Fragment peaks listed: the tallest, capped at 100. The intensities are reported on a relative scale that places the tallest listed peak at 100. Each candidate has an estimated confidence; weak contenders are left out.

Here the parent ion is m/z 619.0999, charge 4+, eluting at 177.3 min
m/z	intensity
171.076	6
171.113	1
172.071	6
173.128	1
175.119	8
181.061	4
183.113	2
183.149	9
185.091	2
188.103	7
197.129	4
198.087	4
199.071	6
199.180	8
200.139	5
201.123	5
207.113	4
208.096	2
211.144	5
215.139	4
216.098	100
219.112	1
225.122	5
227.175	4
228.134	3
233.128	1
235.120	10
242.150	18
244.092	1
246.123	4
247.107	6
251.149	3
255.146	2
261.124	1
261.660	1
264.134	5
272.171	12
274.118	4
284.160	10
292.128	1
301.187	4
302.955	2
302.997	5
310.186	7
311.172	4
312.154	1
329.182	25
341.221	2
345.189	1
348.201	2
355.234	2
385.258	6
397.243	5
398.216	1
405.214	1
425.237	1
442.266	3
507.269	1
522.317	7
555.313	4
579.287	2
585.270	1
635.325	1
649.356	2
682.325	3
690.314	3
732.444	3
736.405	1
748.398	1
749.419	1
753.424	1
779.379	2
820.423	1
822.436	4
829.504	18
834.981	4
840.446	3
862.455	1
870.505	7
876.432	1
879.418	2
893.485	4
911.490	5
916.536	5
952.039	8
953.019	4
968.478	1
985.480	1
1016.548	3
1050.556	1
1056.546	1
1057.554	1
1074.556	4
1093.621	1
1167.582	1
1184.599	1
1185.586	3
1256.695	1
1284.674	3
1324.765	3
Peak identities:
173.128: int(LS-28)
175.119: y_1
183.113: int(LS-18)
183.149: int(PI-28)
185.091: int(SP)
188.103: a_2
197.129: int(TL-18)
198.087: b_2-18
199.071: b_2-17
199.180: int(IL-28)
200.139: int(NI-28)
201.123: int(LS)
211.144: int(PI)
215.139: int(TL)
216.098: b_2
227.175: int(IL)
228.134: int(NI)
235.120: int(PH)
242.150: int(LQ)
251.149: int(HI)
255.146: y_2-17
261.660: y_4^2
264.134: int(QY-28)
272.171: y_2
292.128: int(QY)
301.187: a_3
310.186: y_5^2
311.172: b_3-18
312.154: b_3-17
329.182: b_3
341.221: int(NIL)
345.189: int(STR)
348.201: int(IPH)
355.234: int(ILQ)
385.258: y_3
405.214: int(LQY)
425.237: b_4-17
442.266: b_4
522.317: y_4
732.444: y_6
822.436: b_15^2
829.504: y_7
834.981: y_15^2
862.455: b_16-17^2
870.505: y_16^2
916.536: y_8
952.039: y_17^2
1324.765: y_12
Candidate peptides: {"TNILQYASTRPPTLSPIPHIPR selected as M+1": 0.90}
Modified residues: none; Elemental formula: C112H182N32O31; Monoisotopic mass: 2471.3649 Da; Matched intensity: 71%; Bond coverage: 15 of 21; Protein's organism: Homo sapiens; Measured neutral mass: 2472.370 Da (M+1 peak)

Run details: The biological material was derived from Homo sapiens. Sample conditions: material: cell line; strain: JHOS4. The proteins were cleaved with trypsin. Peptide fragmentation: HCD.